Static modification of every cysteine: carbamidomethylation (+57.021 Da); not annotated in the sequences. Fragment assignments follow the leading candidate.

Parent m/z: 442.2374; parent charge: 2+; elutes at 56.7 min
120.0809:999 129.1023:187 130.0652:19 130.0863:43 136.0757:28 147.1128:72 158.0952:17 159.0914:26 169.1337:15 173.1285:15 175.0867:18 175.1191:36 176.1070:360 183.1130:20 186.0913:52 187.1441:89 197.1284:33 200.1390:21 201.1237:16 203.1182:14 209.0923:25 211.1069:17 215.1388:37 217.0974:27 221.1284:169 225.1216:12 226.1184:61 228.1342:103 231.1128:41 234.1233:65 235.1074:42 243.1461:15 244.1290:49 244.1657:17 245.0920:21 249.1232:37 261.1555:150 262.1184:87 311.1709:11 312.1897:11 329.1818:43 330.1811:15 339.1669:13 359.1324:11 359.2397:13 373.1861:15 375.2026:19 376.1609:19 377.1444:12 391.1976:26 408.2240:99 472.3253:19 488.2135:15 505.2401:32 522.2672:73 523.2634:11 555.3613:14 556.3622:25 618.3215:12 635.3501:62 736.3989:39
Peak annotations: y1 +K (147.11), y2 +N (261.16), y3 +F (408.22), y4 +N (522.27), y5 +L (635.35), y6 +T (736.40), b2 +FT (249.12), y1-H2O (129.10), y1-NH3 (130.09), y2-H2O (243.15), y2-NH3 (244.13), y3-NH3 (391.20), y4-NH3 (505.24), y5-NH3 (618.32), b2-H2O (231.11), a2 (221.13), internal TL-CO (187.14), internal TL-H2O (197.13), internal LN-CO (200.14), internal TL (215.14), internal LN (228.13), internal NF-CO (234.12), internal NF (262.12), internal TLN-H2O (311.17), internal TLN (329.18), internal LNF (375.20), internal NFN (376.16), imm. F (120.08)
Leading candidate: FTLNFNK, firm
Chemical formula: C42H62N10O11
Calculated monoisotopic mass: 882.4600 Da
Observed mass: 882.460 Da
Residues the ladder does not order: none

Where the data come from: Digestion: trypsin. MS/MS acquired on Q Exactive.